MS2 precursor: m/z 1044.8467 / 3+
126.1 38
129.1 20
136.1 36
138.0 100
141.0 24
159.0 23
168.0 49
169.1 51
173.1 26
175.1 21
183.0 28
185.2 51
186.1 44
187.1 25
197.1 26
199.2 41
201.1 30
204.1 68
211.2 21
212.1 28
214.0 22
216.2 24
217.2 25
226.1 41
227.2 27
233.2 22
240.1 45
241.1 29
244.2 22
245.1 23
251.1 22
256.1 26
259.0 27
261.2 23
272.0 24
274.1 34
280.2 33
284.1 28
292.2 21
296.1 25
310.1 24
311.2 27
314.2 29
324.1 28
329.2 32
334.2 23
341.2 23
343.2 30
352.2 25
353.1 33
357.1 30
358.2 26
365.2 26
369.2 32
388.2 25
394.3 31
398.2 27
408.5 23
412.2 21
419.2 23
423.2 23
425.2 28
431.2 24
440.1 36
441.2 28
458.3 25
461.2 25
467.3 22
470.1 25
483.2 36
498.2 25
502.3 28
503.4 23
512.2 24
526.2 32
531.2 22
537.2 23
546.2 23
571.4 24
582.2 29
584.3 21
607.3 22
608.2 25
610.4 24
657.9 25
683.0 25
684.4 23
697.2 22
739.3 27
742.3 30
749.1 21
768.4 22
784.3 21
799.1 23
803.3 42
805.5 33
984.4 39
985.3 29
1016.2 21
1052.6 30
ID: not identified
Observed mass: 3131.518 Da

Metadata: Species of origin: Mus musculus. Spectra from Orbitrap Fusion Lumos. The fragment scans are low resolution (about ±0.5 m/z).